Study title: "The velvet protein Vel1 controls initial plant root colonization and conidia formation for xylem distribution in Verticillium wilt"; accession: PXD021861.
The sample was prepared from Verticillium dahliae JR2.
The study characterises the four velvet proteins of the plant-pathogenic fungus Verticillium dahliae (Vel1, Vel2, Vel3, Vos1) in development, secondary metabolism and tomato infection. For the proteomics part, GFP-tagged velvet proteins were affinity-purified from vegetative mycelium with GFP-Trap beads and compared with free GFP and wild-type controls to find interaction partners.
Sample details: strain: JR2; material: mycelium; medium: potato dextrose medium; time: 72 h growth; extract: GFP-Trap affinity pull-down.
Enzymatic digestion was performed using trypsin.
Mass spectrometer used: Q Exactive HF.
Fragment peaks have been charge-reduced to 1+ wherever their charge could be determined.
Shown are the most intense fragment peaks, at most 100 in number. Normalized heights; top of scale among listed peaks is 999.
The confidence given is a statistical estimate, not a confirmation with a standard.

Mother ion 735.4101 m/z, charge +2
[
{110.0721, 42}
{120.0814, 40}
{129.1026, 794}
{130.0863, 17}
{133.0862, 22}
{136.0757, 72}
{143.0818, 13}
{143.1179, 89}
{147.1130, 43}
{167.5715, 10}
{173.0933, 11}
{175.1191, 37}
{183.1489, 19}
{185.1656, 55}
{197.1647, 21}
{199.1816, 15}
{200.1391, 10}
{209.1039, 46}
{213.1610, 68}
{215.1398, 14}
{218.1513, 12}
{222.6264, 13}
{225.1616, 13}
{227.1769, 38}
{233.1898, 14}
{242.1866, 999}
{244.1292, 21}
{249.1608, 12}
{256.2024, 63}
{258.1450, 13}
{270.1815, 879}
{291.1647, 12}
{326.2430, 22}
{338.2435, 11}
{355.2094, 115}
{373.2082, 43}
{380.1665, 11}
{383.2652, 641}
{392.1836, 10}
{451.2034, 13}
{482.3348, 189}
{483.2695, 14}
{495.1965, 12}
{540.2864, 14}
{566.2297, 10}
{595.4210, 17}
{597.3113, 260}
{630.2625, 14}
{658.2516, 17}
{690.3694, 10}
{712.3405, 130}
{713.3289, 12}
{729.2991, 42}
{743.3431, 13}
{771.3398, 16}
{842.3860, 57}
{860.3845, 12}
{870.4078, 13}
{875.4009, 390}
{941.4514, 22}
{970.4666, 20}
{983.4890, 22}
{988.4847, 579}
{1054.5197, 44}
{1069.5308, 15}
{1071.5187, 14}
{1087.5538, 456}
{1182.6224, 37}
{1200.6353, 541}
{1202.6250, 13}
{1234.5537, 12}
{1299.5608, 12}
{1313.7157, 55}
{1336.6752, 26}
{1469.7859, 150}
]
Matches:
#1 [Carbamidomethyl]-VLLVLYDGGQHAK - good
PTMs: carbamidomethylation on the N-terminus | Mass error: +1.2 ppm | Matched intensity: 86% | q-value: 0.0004 | Observed mass: 1468.806 Da
What each peak is:
242.1866 → a2
270.1815 → b2
129.1026 → a1
383.2652 → b3
988.4847 → y9
1200.6353 → y11
1087.5538 → y10
875.4009 → y8
597.3113 → y6
482.3348 → b4
712.3405 → y7
355.2094 → y3
136.0757 → immonium Y
213.1610 → int(LV)
185.1656 → int(LV-CO)
1313.7157 → y12
209.1039 → int(HA)
147.1130 → y1
110.0721 → immonium H
227.1769 → int(LL)
1182.6224 → y11-H2O
326.2430 → int(LLV)
970.4666 → y9-H2O
595.4210 → b5
130.0863 → y1-NH3
199.1816 → int(LL-CO)
540.2864 → y5
483.2695 → y4
218.1513 → y2
380.1665 → int(GGQH)
392.1836 → int(LYD)
200.1391 → y2-H2O